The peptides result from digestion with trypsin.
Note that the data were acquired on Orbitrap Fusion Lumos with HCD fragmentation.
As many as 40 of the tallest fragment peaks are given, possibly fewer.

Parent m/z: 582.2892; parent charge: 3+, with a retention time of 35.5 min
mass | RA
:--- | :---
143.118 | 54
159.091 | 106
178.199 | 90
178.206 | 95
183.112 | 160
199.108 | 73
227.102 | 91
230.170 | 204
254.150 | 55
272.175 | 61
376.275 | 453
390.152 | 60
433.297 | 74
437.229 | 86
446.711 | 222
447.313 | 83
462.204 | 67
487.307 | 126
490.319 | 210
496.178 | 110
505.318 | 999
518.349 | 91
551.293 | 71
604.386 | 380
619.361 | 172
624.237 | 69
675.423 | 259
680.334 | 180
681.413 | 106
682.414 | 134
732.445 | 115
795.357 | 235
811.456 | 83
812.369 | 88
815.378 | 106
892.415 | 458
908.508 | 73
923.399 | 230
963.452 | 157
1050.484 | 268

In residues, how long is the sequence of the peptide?
12 residues long.

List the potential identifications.
WLHNEDQM(+15.99)AVEK(+229.16) (very strong)

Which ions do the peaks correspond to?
{"y2": 505.32, "y1": 376.28, "y3": 604.39, "y4": 675.42, "b7": 923.40, "tag ion": 230.17, "y2-H2O": 487.31, "HNED internal": 496.18, "immonium W": 159.09, "b3": 437.23, "b7^2+": 462.20, "a2": 272.18}

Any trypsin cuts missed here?
The peptide contains none.

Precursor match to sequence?
Error in ppm: +0.3 (calculated m/z 582.2890).

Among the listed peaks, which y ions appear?
y1, y2, y3 and y4.